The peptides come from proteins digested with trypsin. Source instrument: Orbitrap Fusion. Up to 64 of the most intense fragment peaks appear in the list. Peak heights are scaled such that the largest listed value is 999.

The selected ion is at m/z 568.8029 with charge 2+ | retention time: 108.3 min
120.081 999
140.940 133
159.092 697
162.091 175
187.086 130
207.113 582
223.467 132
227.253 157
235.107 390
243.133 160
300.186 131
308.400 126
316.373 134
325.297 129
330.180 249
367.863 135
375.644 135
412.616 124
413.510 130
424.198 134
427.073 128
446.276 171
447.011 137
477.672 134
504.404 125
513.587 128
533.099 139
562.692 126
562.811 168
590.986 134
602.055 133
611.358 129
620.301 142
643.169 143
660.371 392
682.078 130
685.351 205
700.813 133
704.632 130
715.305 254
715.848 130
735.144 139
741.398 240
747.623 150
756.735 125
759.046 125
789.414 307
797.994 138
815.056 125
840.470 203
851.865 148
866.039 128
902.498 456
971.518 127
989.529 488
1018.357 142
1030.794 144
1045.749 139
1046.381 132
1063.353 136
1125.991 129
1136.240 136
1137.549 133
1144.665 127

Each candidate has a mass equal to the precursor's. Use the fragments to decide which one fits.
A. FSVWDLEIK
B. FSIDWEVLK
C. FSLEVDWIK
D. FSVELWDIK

C - FSLEVDWIK. Matches among the b and y ions: 3 for A, 4 for B, 6 for C and 3 for D.

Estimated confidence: 99%
Identified fragments:
y3	446.28
y5	660.37
y6	789.41
y7	902.50
y8	989.53
b2	235.11
y8-18	971.52
b3-18	330.18
a2	207.11
immonium F	120.08
immonium W	159.09